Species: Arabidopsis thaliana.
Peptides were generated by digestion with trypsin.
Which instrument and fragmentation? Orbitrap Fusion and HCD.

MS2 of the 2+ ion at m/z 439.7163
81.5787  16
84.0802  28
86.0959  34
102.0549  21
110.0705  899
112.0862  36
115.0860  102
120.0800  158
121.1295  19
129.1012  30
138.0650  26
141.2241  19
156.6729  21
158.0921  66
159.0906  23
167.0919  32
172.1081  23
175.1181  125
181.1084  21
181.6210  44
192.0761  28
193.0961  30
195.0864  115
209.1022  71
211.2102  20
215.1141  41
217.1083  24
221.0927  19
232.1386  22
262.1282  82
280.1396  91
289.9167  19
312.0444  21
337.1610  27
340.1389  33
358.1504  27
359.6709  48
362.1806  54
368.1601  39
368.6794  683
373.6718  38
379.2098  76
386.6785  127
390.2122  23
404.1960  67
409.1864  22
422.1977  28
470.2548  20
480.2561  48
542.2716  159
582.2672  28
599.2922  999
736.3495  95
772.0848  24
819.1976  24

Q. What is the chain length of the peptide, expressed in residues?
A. A total of 8 residues.

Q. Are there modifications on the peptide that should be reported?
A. Negative.

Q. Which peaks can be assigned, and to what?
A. 110.07 = H immonium | 112.09 = R-NH3 immonium | 115.09 = a(2)+ | 120.08 = F immonium | 158.09 = y(1)-NH3+ | 167.09 = int HG-CO | 175.12 = y(1)+ | 181.11 = int AH-CO | 193.10 = int GY-CO | 195.09 = int HG | 209.10 = int AH | 215.11 = y(2)-NH3+ | 221.09 = int GY | 232.14 = y(2)+ | 262.13 = b(3)-H2O+ | 280.14 = b(3)+ | 337.16 = b(4)+ | 358.15 = int HGY | 362.18 = y(3)-NH3+ | 368.16 = int GYF | 368.68 = y(6)++ | 379.21 = y(3)+ | 404.20 = y(7)++ | 542.27 = y(4)+ | 582.27 = y(5)-NH3+ | 599.29 = y(5)+ | 736.35 = y(6)+

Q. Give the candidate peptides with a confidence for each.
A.
- AAHGYFGR - 99%

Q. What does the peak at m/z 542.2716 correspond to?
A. You are looking at y(4)+ at m/z 542.2716, which corresponds to the last 4 residues (YFGR), charge 1+.